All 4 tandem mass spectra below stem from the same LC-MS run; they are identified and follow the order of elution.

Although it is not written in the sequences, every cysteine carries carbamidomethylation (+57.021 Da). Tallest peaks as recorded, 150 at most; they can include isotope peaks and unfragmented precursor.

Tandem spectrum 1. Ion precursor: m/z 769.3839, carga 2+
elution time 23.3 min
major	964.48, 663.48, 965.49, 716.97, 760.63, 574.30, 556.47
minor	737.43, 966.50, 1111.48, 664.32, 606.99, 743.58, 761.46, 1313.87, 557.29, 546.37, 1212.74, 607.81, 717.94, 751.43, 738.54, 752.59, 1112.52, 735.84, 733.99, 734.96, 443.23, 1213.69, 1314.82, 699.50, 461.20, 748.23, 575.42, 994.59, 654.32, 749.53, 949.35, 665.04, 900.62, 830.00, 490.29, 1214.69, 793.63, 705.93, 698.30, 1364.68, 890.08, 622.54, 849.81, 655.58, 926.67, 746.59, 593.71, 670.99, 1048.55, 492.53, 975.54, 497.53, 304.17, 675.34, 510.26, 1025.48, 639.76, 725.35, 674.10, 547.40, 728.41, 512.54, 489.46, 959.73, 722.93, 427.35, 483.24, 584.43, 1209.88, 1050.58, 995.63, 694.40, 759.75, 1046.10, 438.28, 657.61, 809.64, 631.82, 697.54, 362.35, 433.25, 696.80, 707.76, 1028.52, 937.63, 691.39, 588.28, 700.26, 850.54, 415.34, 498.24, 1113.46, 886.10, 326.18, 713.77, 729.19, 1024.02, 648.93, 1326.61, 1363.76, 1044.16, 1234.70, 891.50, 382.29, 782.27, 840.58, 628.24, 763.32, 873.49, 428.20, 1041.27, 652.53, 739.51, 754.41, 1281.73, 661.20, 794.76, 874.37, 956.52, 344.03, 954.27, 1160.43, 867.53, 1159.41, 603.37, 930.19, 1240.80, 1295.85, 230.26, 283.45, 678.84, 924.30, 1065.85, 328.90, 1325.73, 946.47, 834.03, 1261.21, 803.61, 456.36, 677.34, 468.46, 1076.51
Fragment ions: [(304.17, "y2"), (326.18, "b3"), (427.35, "b4"), (490.29, "y4"), (546.37, "a5"), (556.47, "b5-H2O or y9^2"), (574.30, "b5"), (575.42, "b5 iso1"), (606.99, "y10^2"), (663.48, "y11^2"), (760.63, "prec-H2O^2"), (964.48, "y8"), (965.49, "y8 iso1"), (1048.55, "b9"), (1111.48, "y9"), (1112.52, "y9 iso1"), (1212.74, "y10"), (1213.69, "y10 iso1")]
Match: VILTM[+15.9949]PETM[+15.9949]SVER
Confidence: high
Alternatives: n/a
Theoretical neutral mass: 1536.7528 Da; Precursor mass error: +0.3 ppm; Cleavages seen: 6 of 12; Residues the ladder does not order: V1-I2, P6-M9, S10-V11, E12-R13

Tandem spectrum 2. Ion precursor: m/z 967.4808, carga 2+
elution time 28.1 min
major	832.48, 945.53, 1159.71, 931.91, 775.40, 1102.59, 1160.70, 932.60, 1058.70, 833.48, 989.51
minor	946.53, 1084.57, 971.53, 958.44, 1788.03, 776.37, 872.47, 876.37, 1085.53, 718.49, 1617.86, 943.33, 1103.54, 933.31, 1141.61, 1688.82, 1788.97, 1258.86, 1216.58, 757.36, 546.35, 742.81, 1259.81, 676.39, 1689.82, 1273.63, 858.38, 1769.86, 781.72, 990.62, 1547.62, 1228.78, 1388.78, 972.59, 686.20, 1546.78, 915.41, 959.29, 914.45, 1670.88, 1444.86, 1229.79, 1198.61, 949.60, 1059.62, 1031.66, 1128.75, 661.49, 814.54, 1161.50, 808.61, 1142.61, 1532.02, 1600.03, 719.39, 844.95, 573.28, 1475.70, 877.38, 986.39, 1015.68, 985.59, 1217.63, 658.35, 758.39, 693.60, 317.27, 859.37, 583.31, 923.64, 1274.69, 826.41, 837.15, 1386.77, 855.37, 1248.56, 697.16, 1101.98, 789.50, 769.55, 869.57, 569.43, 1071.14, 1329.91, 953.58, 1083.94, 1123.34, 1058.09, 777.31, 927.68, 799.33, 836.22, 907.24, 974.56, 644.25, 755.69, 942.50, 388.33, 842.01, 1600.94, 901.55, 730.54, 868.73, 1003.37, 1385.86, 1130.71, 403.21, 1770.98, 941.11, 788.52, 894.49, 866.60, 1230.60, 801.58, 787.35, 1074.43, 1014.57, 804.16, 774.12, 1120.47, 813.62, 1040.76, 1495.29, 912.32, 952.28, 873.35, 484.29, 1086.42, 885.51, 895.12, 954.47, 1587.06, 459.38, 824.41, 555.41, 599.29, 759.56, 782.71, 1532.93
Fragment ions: [(317.27, "y3"), (546.35, "y6"), (658.35, "b7-H2O"), (661.49, "y7"), (676.39, "b7"), (718.49, "y8"), (719.39, "y8 iso1"), (775.40, "b8 or y9"), (814.54, "y10-H2O"), (832.48, "y10"), (833.48, "y10 iso1"), (858.38, "b9-H2O"), (859.37, "b9-H2O iso1"), (876.37, "b9"), (877.38, "b9 iso1"), (931.91, "y20^2"), (945.53, "y11"), (946.53, "y11 iso1"), (958.44, "prec-H2O^2"), (971.53, "b10-H2O"), (972.59, "b10-H2O iso1"), (989.51, "b10"), (990.62, "b10 iso1"), (1058.70, "y12"), (1059.62, "y12 iso1"), (1084.57, "b11-H2O"), (1085.53, "b11-H2O iso1"), (1102.59, "b11"), (1103.54, "b11 iso1"), (1141.61, "b12-H2O"), (1142.61, "b12-H2O iso1"), (1159.71, "y13"), (1160.70, "y13 iso1"), (1198.61, "b13-H2O"), (1216.58, "b13"), (1217.63, "b13 iso1"), (1258.86, "y14"), (1259.81, "y14 iso1"), (1273.63, "b14"), (1274.69, "b14 iso1"), (1329.91, "y15"), (1388.78, "b15"), (1444.86, "y16"), (1475.70, "b16"), (1546.78, "b17"), (1547.62, "b17 iso1"), (1617.86, "b18"), (1670.88, "b19-H2O"), (1688.82, "b19"), (1689.82, "b19 iso1"), (1769.86, "b20-H2O"), (1770.98, "b20-H2O iso1"), (1788.03, "b20"), (1788.97, "b20 iso1")]
Match: AMAESDAVTIIGGGDSAAAVK
Confidence: high
Alternatives: n/a
Theoretical neutral mass: 1932.9463 Da; Precursor mass error: +0.4 ppm; Cleavages seen: 16 of 20; Taxon: Eubacterium limosum; Residues the ladder does not order: M2-S5

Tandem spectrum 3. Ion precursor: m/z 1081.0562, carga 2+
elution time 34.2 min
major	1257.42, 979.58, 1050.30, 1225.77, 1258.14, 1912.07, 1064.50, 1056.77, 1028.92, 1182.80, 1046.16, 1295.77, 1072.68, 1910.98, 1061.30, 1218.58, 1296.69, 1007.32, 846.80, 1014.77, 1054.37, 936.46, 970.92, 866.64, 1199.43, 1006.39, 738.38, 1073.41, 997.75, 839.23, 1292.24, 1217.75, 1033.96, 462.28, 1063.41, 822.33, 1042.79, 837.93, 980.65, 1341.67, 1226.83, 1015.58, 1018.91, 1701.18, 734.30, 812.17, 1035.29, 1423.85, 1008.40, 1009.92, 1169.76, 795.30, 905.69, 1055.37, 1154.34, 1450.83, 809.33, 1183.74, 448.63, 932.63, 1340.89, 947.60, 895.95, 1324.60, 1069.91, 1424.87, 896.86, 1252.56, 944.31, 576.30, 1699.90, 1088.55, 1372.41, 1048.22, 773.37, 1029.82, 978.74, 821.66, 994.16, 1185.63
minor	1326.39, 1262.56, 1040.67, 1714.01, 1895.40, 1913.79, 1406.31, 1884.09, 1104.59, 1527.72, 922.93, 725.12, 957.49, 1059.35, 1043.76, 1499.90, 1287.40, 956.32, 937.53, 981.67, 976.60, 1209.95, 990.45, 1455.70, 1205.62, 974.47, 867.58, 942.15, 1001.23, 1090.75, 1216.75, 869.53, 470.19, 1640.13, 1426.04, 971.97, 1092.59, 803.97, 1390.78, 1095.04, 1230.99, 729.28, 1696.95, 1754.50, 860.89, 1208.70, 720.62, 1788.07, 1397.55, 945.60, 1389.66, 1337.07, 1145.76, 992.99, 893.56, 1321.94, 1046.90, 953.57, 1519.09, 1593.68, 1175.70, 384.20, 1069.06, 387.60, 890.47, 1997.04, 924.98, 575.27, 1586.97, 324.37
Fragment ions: [(462.28, "y5"), (575.27, "y6"), (738.38, "y7"), (809.33, "y8"), (821.66, "b9"), (866.64, "y9"), (867.58, "y9 iso1"), (936.46, "b10"), (937.53, "b10 iso1"), (956.32, "y20^2"), (979.58, "y10"), (980.65, "y10 iso1"), (1182.80, "b12"), (1183.74, "b12 iso1"), (1208.70, "y12-NH3"), (1225.77, "y12"), (1226.83, "y12 iso1"), (1295.77, "b13"), (1296.69, "b13 iso1"), (1340.89, "y13"), (1423.85, "b15"), (1424.87, "b15 iso1"), (1586.97, "b16"), (1699.90, "b17"), (1884.09, "b19-NH3"), (1910.98, "y20"), (1912.07, "y20 iso1"), (1997.04, "b21-H2O")]
Match: HISGAGGQLDFVLGAYLSNGGK
Confidence: fairly high
Alternatives: n/a
Theoretical neutral mass: 2160.0964 Da; Precursor mass error: +0.7 ppm; Cleavages seen: 9 of 21; Residues the ladder does not order: H1-I2, S3-L9, F11-V12, S18-K22

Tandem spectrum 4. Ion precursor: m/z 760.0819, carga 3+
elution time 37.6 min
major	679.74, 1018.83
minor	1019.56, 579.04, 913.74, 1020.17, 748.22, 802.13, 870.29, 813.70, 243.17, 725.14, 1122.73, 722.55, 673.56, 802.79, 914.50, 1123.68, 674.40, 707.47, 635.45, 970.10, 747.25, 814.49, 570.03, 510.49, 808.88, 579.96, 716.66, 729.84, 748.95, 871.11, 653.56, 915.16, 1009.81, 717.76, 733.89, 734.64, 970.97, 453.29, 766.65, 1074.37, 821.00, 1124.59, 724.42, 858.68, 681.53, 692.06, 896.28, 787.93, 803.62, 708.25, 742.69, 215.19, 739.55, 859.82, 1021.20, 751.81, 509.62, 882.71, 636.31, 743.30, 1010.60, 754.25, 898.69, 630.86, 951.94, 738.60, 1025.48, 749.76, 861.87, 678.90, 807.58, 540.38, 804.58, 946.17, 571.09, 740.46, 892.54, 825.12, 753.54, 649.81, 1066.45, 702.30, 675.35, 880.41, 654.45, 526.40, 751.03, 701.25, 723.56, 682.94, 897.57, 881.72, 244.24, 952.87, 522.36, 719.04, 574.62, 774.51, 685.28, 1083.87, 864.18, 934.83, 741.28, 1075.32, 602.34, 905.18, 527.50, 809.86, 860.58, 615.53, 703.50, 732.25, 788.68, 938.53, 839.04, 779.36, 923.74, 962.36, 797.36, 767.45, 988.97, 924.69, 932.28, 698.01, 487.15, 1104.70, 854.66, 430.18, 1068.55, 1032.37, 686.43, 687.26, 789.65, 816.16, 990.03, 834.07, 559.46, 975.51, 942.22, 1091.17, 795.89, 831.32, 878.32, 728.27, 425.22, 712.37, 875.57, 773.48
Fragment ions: [(579.04, "y10^2"), (679.74, "y18^3"), (913.74, "y16^2"), (1018.83, "y18^2"), (1019.56, "y9")]
Match: IEPLSLDQLLHPTFDEVALK
Confidence: fairly high
Alternatives: n/a
Theoretical neutral mass: 2277.2256 Da; Precursor mass error: -0.8 ppm; Cleavages seen: 4 of 19; Residues the ladder does not order: I1-E2, P3-L4, S5-L10, P12-K20

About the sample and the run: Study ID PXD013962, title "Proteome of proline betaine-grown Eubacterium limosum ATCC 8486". Sample organism: Eubacterium limosum. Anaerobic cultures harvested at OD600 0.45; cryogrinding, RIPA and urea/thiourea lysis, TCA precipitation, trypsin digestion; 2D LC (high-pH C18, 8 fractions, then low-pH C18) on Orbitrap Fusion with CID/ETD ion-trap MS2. Experimental condition: strain: ATCC 8486; material: cells; medium: defined medium with 50 mM proline betaine; treatment: growth substrate proline betaine. The enzyme used for digestion was trypsin. For these measurements the instrument was Orbitrap Fusion. Fragments were measured at unit resolution, so match them within 0.5 m/z.